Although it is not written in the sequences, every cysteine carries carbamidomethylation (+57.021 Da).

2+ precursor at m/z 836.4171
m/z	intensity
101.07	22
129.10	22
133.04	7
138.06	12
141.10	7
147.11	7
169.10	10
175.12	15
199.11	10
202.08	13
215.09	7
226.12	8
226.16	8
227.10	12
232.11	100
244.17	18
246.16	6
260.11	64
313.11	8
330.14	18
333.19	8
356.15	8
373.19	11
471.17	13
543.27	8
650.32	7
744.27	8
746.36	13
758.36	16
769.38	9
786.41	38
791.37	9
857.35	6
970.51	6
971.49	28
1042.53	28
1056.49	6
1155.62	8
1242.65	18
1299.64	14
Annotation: y1 +R = 175.12 | y2 +A = 246.16 | y3 +S = 333.19 | y8 = 786.41 | y10 +GQ = 971.49 | y11 +A = 1042.53 | y12 +I = 1155.62 | y13 +S = 1242.65 | b2 +SN = 202.08 | b8 = 758.36 | y8-NH3 = 769.38 | b3-H2O = 313.11 | int(PAG) = 226.12 | imm(Q) = 101.07
Shortlist:
  SNQ(deam)VSIAGQPAGVESAR | toss-up
  SNQVSIAGQPAGVESAR via the M+1 peak | toss-up
  SN(deam)QVSIAGQPAGVESAR | long shot
Taxon: Homo sapiens | Measured neutral mass: 1670.820 Da

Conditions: This one is from Homo sapiens. The proteins underwent trypsin digestion. MS/MS fragmentation: HCD.